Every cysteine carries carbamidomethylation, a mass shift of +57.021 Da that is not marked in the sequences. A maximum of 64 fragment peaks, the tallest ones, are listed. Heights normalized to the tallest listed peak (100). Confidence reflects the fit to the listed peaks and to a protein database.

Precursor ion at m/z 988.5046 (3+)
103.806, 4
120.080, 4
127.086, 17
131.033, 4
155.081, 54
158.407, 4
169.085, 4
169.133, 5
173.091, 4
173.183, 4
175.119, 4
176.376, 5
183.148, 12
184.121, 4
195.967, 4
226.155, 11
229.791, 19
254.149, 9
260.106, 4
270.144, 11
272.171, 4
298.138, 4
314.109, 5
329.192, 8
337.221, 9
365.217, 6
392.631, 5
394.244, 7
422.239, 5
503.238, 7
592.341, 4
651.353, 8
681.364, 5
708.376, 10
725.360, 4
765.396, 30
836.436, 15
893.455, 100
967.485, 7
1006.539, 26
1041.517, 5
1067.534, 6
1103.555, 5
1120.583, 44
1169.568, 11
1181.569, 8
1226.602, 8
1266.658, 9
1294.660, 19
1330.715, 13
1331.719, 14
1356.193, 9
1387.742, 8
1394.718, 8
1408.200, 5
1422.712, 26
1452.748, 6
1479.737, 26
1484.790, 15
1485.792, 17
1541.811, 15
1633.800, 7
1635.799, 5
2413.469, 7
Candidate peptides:
- GPVPSSRGPMTGGIQGPGPINIGAGGPPQGPR: strong
Mods: none
Chemical formula: C127H207N41O39S
Calculated monoisotopic mass: 2962.5196 Da
Precursor error: -9.3 ppm
Intensity explained: 73%
Cleavages seen: 20 of 31
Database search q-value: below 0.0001
Protein match: Cleavage stimulation factor subunit 2 tau variant (CSTF2T, Q9H0L4)
Matched peaks: 175.119 is y1 +R, 272.171 is y2 +P, 329.192 is y3 +G, 651.353 is y6 +PPQ, 708.376 is y7 +G, 765.396 is y8 +G, 836.436 is y9 +A, 893.455 is y10 +G, 1006.539 is y11 +I, 1120.583 is y12 +N, 1330.715 is y14 +PI, 1387.742 is y15 +G, 1484.790 is y16 +P, 1541.811 is y17 +G, 155.081 is b2 +GP, 254.149 is b3 +V, 681.364 is b7, 1067.534 is b11, 1181.569 is b13 +GG, 1294.660 is b14 +I, 1422.712 is b15 +Q, 1479.737 is b16 +G, 1633.800 is b18 +PG, 1103.555 is y12-NH3, 127.086 is a2, 226.155 is a3, 1266.658 is a14, 1394.718 is a15, 365.217 is PGPI internal, 592.341 is PGPINI internal, 1331.719 is y14 iso1, 1485.792 is y16 iso1

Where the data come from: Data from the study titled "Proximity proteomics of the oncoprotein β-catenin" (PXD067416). The material is from Homo sapiens. Proteolysis: trypsin. Spectra from LTQ Orbitrap Velos, fragmentation method HCD.